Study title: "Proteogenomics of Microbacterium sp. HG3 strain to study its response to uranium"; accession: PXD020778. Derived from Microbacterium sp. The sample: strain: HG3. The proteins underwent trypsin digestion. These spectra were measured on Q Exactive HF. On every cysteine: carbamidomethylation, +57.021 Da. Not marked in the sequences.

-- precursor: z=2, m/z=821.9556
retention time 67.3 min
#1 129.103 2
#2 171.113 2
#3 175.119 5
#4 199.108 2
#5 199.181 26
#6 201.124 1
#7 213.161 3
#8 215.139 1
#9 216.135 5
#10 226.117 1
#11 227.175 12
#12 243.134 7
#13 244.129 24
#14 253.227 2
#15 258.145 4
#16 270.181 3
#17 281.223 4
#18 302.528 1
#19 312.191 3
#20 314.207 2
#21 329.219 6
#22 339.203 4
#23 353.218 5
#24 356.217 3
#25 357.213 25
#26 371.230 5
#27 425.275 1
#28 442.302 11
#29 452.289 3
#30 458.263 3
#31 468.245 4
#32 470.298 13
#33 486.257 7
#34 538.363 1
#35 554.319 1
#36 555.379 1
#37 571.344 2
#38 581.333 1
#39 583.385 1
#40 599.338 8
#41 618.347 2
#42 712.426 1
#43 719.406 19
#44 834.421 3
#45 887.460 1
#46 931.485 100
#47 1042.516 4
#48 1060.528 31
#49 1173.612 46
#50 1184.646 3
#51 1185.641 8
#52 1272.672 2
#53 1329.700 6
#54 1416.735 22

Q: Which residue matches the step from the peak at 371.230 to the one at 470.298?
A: gap=99.068; residue=valine (V); residue mass=99.068

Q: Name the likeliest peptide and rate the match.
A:
* LISGVLEPDTGTALTR (prob. 99%)

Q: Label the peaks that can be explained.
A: 175.12: y1; 199.18: a2; 201.12: int. IS; 213.16: int. VL; 215.14: int. LT; 226.12: int. SGV-H2O; 227.18: b2; 243.13: int. LE; 244.13: int. SGV; 258.15: int. ISG; 270.18: int. GVL; 314.21: b3; 353.22: b4-H2O; 357.21: int. ISGV; 371.23: b4; 442.30: a5; 452.29: b5-H2O; 470.30: b5; 583.39: b6; 712.43: b7; 719.41: y7; 931.49: y9; 1042.52: y10-H2O; 1060.53: y10; 1173.61: y11; 1272.67: y12; 1329.70: y13; 1416.74: y14